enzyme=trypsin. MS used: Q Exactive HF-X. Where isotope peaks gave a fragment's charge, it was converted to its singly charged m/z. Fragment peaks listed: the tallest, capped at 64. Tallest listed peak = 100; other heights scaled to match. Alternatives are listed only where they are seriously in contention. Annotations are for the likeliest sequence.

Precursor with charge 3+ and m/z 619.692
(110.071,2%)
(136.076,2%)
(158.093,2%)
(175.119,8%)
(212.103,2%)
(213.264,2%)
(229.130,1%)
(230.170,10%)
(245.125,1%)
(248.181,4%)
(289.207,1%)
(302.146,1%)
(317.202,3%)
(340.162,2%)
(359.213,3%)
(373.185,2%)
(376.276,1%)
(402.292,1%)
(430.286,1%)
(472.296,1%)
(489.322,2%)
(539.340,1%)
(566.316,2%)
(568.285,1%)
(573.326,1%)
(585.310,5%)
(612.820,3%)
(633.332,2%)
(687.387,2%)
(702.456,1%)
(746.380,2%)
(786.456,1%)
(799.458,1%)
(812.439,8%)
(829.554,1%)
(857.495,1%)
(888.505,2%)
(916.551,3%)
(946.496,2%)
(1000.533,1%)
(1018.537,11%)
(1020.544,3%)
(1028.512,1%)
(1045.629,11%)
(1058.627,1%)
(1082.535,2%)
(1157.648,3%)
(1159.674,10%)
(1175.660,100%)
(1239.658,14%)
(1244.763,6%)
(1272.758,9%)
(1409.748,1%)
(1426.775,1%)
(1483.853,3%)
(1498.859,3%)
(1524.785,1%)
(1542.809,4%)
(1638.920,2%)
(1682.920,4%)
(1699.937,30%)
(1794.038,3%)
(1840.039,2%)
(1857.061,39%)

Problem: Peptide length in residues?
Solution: Peptide length = 12 residues.

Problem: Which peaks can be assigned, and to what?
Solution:
y1 +R	175.119
y5	585.310
y7 +NL	812.439
y9 +TD	1028.512
y11 +LK(+229.16)	1498.859
b1 +(+229.16)-E	359.213
b2 +L	472.296
b3 +K(+229.16)	829.554
b5 +TD	1045.629
b6 +N	1159.674
b7 +L	1272.758
b9 +PN	1483.853
y1-NH3	158.093
y2-NH3	229.130
y5-NH3	568.285
a7	1244.763
precursor	1857.061
cleaved tag	230.170

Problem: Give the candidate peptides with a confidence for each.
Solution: (+229.16)-ELK(+229.16)TDNLPNQAR (high)

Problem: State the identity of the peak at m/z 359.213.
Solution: m/z 359.213 represents b1, namely the first residue (E), charge 1+.

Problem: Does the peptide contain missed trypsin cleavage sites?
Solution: 1 (after K3).

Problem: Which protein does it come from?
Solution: Polypyrimidine tract-binding protein 3 (PTBP3, O95758), residues 135 to 146.

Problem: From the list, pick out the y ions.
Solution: y1, y5, y7, y9 and y11.